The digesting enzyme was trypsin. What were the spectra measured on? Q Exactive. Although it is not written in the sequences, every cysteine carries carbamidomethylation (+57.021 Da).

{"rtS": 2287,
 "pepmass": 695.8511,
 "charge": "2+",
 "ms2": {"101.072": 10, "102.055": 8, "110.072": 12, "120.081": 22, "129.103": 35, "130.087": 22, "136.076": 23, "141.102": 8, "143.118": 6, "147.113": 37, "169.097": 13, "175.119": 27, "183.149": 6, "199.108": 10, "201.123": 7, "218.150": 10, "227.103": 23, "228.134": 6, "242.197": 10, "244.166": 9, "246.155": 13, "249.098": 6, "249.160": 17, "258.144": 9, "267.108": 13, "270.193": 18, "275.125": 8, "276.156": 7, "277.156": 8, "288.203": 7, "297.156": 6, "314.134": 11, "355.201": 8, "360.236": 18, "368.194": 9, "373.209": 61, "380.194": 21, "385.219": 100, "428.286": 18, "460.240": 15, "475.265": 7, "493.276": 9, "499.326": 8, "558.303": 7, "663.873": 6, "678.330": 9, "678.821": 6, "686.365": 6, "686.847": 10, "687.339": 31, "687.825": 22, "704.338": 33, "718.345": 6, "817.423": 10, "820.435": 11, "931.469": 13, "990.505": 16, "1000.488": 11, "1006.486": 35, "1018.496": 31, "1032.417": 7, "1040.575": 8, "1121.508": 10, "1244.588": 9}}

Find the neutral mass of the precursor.
1389.688 Da. Working: subtract the proton mass 1.00728 from the m/z, then multiply by 2.

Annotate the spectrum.
147.113,y1 +K
276.156,y2 +E
373.209,y3 +P
460.240,y4 +S
1006.486,y9
1121.508,y10 +N[Deamidated]
270.193,b2 +RI
385.219,b3 +N[Deamidated]
704.338,b6 +GFD
817.423,b7 +L
931.469,b8 +N
1018.496,b9 +S
1244.588,b11 +PE
129.103,y1-H2O
130.087,y1-NH3
258.144,y2-H2O
355.201,y3-H2O
368.194,b3-NH3
1000.488,b9-H2O
242.197,a2
990.505,a9
686.847,prec-H2O++
687.339,prec-NH3++
199.108,int(PE-CO)
227.103,int(PE)
228.134,int(LN)
314.134,int(SPE)
102.055,imm E
120.081,imm F

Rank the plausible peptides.
RIN[Deamidated]GFDLNSPEK [99%]

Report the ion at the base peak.
The peak at m/z 385.219 is b3: the first 3 residues (RIN), charge 1+.

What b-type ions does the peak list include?
b2, b3, b6, b7, b8, b9 and b11.